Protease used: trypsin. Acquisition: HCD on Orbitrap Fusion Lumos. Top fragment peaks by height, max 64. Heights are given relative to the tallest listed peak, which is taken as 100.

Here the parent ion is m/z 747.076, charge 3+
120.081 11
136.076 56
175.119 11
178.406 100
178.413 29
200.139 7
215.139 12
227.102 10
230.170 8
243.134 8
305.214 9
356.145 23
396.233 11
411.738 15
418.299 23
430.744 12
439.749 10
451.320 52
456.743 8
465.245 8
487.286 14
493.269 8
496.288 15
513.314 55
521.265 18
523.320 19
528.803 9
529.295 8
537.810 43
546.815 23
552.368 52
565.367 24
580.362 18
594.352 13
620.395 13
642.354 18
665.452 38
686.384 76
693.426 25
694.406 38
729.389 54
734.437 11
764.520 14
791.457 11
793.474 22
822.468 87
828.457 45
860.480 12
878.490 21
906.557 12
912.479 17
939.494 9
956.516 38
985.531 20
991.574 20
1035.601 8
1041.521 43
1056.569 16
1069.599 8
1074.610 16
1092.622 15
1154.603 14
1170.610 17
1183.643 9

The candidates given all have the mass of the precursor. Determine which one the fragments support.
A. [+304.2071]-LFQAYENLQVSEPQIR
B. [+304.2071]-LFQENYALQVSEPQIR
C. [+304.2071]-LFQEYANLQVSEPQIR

Candidate C, [+304.2071]-LFQEYANLQVSEPQIR. The counts of b and y ions that match are 13 for A, 12 for B and 15 for C.

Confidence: 0.99
Assignments: y1 = 175.119, y4 = 513.314, y5 = 642.354, y6 = 729.389, y7 = 828.457, y8 = 956.516, y9 = 1069.599, y10 = 1183.643, b1 = 418.299, b2 = 565.367, b3 = 693.426, b4 = 822.468, b5 = 985.531, b6 = 1056.569, b7 = 1170.610, y4-NH3 = 496.288, y8-NH3 = 939.494, F immonium = 120.081, Y immonium = 136.076, intact tag = 305.214